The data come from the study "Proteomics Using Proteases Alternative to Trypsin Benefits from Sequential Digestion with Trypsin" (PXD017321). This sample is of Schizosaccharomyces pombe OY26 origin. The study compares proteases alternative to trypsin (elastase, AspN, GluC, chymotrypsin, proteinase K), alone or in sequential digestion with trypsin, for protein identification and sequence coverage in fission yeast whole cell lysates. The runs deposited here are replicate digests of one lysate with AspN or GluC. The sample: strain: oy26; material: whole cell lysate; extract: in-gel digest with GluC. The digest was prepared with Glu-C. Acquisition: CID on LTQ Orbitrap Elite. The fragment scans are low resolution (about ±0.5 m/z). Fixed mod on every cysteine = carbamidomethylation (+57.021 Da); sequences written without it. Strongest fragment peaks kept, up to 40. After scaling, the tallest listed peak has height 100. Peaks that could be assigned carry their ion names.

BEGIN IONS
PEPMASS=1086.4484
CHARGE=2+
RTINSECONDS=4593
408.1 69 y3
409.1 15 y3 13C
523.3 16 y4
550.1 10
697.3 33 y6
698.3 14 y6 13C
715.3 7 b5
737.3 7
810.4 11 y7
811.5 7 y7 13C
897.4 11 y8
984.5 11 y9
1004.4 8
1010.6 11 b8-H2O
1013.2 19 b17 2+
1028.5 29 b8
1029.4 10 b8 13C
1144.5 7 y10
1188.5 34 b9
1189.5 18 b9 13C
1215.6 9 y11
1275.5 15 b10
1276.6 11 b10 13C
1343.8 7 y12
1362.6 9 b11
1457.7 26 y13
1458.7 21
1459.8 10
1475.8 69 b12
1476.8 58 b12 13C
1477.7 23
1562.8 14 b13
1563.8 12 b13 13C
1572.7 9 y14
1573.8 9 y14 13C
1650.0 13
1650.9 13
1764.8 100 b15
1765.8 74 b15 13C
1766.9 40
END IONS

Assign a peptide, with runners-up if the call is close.
LCYYDNKACSSISSDPYE
Probability correct: 0.99
Other possibilities: none in contention

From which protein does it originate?
1,3-beta-glucanosyltransferase gas2 (gas2, Q9USU5), residues 401 to 418.

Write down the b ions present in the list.
b5, b8, b9, b10, b11, b12, b13, b15 and b17.